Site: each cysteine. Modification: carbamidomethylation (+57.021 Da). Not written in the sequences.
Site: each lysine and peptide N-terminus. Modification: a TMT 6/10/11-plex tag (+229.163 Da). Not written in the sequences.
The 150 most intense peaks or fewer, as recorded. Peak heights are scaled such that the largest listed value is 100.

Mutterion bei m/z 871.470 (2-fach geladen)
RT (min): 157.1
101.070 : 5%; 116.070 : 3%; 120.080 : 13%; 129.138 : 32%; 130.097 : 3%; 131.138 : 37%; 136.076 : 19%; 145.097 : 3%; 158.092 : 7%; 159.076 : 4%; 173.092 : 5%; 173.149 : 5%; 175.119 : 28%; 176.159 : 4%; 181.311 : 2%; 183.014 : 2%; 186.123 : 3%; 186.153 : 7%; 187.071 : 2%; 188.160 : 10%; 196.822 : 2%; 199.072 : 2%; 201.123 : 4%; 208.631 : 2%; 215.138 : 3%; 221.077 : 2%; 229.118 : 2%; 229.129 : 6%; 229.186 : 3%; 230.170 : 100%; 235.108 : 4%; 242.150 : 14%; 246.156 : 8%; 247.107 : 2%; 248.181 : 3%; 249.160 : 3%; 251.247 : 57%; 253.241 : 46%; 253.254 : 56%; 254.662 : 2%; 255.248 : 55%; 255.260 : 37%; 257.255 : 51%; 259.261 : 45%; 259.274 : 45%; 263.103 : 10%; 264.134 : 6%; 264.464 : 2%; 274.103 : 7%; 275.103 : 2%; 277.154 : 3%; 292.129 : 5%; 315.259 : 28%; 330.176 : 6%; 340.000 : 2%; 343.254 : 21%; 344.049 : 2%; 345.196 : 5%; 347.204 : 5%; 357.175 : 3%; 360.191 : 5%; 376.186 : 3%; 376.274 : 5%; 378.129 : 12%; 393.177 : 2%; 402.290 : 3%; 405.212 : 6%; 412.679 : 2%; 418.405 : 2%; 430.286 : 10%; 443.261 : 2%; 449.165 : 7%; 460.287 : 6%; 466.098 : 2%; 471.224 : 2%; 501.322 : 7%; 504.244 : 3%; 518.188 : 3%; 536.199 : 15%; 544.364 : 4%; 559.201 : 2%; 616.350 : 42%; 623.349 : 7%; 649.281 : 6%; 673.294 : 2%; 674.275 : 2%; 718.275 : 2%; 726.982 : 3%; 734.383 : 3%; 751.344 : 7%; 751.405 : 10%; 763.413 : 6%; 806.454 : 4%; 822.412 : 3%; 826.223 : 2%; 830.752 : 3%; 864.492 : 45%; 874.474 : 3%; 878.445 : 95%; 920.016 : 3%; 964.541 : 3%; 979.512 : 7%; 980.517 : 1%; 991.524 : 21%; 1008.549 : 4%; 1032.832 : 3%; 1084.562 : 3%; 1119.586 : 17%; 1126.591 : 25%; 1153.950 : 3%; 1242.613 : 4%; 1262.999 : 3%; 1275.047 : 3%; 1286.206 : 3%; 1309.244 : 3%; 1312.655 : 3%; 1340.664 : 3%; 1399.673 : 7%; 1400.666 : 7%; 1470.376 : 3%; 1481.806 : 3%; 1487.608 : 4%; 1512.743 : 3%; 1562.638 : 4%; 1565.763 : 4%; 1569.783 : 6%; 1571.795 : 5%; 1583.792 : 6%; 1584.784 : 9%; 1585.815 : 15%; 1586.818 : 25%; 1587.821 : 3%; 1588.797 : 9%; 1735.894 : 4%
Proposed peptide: LSADFDIQYLTAR (confidence 99%)
Modified residues: only the fixed ones; Formula: C76[13C]4H125N18[15N]O24; Monoisotopic mass: 1740.9249 Da; Explained intensity: 48%; Cleavages seen: 12 of 12; Neutral mass: 1740.925 Da; Residues whose order the peaks leave open: none
Ions assigned: 101.070 = imm. Q | 120.080 = imm. F | 129.138 = reporter | 131.138 = reporter | 136.076 = imm. Y | 158.092 = y1-NH3 | 175.119 = y1 | 229.129 = y2-NH3 | 230.170 = intact tag | 246.156 = y2 | 274.103 = int(SAD) | 275.103 = int(SAD) 13C | 315.259 = a1 | 330.176 = y3-NH3 | 343.254 = b1 | 347.204 = y3 | 357.175 = int(DIQ) | 376.186 = int(FDI) | 378.129 = int(DFD) | 402.290 = a2 | 405.212 = int(IQY) | 430.286 = b2 | 443.261 = y4-NH3 | 449.165 = int(ADFD) | 460.287 = y4 | 501.322 = b3 | 504.244 = int(FDIQ) | 616.350 = b4 | 623.349 = y5 | 734.383 = y6-NH3 | 751.405 = y6 | 763.413 = b5 | 864.492 = y7 | 878.445 = b6 | 979.512 = y8 | 980.517 = y8 13C | 991.524 = b7 | 1119.586 = b8 | 1126.591 = y9 | 1312.655 = y11 | 1399.673 = y12 | 1400.666 = y12 13C

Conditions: The sample material stems from Mytilus galloprovincialis. Sample conditions: material: oocytes; multiplexed conditions: seawater control, DMSO 1.5 M, ethylene glycol 1.5 M, each cryoprotectant with flash freezing or monitored slow freezing; fraction: 5. The proteins had been digested by trypsin. The peptides were measured on LTQ Orbitrap Elite.